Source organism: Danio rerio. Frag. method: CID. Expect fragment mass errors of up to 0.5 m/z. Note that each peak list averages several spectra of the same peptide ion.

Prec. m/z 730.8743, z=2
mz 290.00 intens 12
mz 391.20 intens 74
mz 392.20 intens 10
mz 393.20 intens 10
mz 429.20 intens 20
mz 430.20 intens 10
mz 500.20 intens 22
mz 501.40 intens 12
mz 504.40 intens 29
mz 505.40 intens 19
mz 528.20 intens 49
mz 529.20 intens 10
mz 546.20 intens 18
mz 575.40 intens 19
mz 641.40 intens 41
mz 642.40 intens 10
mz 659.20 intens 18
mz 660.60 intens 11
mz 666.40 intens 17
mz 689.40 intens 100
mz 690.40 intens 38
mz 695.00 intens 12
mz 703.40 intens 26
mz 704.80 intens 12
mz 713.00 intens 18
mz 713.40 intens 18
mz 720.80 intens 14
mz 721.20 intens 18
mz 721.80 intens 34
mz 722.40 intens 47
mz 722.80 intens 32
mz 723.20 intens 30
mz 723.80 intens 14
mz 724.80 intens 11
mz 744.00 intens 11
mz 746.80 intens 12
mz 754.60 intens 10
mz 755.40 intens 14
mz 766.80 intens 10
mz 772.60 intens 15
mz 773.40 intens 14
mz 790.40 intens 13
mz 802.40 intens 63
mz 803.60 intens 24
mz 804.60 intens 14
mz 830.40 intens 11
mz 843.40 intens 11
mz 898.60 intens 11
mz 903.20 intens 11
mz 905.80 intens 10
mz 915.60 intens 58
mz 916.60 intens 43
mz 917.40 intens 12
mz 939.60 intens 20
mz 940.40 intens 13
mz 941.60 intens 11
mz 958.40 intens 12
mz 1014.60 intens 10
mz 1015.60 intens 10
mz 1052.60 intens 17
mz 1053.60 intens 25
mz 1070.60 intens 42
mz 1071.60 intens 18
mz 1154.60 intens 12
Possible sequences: {"EMADVLLNALTDR": "99%"}
Modified residues: none | Calculated mass: 1459.7341 Da | Matched intensity: 56% | Residues the ladder does not order: M2-D4, T11-R13
Fragment assignments: y3 at 391.20, y3 isotope at 392.20, b4-H2O at 429.20, y4 at 504.40, b5-H2O at 528.20, b5-H2O isotope at 529.20, b5 at 546.20, y5 at 575.40, b6-H2O at 641.40, b6-H2O isotope at 642.40, y12++ at 666.40, y6 at 689.40, y6 isotope at 690.40, precursor-H2O++ at 721.80, y7 at 802.40, y7 isotope at 803.60, y8 at 915.60, y8 isotope at 916.60, y9 at 1014.60, b10-H2O at 1052.60, b10-NH3 at 1053.60, b10 at 1070.60, b10 isotope at 1071.60, b11-NH3 at 1154.60